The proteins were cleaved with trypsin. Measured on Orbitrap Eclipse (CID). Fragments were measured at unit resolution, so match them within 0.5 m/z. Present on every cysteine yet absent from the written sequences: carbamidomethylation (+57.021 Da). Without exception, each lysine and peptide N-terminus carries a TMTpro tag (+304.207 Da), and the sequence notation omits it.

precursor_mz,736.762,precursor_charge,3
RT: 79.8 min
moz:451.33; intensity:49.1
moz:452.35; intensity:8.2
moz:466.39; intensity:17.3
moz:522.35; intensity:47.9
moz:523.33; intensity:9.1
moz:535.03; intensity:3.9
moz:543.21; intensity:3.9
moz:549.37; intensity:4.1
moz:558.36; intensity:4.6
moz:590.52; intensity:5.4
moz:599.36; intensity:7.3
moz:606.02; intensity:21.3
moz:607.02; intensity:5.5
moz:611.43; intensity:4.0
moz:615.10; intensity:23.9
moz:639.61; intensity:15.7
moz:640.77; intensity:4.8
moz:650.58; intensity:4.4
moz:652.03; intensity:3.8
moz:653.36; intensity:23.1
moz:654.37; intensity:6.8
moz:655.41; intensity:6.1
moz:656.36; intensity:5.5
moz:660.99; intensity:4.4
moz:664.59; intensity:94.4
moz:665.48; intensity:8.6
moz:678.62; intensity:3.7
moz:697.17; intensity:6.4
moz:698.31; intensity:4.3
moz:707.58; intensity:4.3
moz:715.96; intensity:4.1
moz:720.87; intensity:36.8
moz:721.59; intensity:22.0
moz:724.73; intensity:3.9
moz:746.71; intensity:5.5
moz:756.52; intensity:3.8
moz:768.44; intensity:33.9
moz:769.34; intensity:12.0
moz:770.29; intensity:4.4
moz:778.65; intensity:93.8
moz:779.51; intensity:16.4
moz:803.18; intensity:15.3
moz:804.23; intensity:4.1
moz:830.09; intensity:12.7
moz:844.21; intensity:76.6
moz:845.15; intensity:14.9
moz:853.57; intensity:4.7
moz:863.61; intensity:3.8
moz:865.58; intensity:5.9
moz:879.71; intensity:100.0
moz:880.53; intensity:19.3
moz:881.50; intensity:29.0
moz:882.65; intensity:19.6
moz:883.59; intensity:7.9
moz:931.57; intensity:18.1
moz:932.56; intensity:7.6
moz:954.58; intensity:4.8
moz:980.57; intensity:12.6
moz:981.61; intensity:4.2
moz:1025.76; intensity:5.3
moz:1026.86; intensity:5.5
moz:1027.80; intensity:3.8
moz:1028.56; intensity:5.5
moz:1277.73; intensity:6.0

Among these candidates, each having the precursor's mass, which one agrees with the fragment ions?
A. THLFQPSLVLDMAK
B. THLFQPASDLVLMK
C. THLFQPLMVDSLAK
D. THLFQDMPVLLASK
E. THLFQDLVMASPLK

Candidate A. Matches (b and y ions) = 22 for A, 12 for B, 13 for C, 10 for D and 11 for E.

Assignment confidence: confident
Fragment assignments:
451.33 → y1
522.35 → y2
653.36 → y3
768.44 → y4
881.50 → y5
980.57 → y6
1277.73 → y9
639.61 → y9++
931.57 → b5
466.39 → b5++
1028.56 → b6
558.36 → b7++
615.10 → b8++
664.59 → b9++
720.87 → b10++
778.65 → b11++
844.21 → b12++
879.71 → b13++
606.02 → b8-H2O++
452.35 → y1 M+1
523.33 → y2 M+1
654.37 → y3 M+1
769.34 → y4 M+1
882.65 → y5 M+1
932.56 → b5 M+1
981.61 → y6 M+1